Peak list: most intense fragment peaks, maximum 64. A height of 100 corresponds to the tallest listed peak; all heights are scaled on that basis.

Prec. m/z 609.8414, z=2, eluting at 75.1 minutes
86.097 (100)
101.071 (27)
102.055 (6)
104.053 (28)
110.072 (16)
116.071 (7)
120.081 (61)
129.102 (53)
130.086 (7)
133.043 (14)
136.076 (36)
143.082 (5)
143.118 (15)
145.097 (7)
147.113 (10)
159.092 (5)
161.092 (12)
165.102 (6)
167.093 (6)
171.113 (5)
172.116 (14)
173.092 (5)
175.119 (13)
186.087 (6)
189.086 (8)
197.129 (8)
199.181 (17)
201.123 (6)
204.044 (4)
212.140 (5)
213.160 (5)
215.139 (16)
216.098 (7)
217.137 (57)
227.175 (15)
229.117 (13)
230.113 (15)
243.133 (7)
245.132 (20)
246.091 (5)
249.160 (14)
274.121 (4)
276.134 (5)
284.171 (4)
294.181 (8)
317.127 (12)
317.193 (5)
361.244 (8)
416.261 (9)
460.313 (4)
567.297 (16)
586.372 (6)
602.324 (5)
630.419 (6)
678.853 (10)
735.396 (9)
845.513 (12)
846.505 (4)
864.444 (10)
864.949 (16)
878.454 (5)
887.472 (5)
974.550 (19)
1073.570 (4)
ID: MLESQGLVTIK (99%)
Molecular formula: C53H95N13O17S
Mass error: -0.6 ppm
Bonds covered: 6 of 10
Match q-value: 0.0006
Source protein: Ras-GAP domain-containing protein (NEMVEDRAFT_v1g218988, A7SXE3)
Protein positions: 491-501
Protein's organism: Nematostella vectensis
Observed mass: 1217.668 Da
Peak labels:
86.097  L/I immonium
101.071  Q immonium
102.055  E immonium
104.053  M immonium
129.102  y1-H2O
130.086  y1-NH3
147.113  y1
217.137  a2
245.132  b2
361.244  y3
460.313  y4
630.419  y6
845.513  y8
974.550  y9

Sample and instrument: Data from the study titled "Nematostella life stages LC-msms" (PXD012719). The biological source of the sample is Nematostella vectensis. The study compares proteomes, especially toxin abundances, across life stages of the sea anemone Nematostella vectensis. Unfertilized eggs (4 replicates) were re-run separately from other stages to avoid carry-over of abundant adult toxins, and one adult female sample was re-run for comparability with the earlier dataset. Digestion protease: trypsin. MS/MS on Q Exactive, fragmentation by HCD.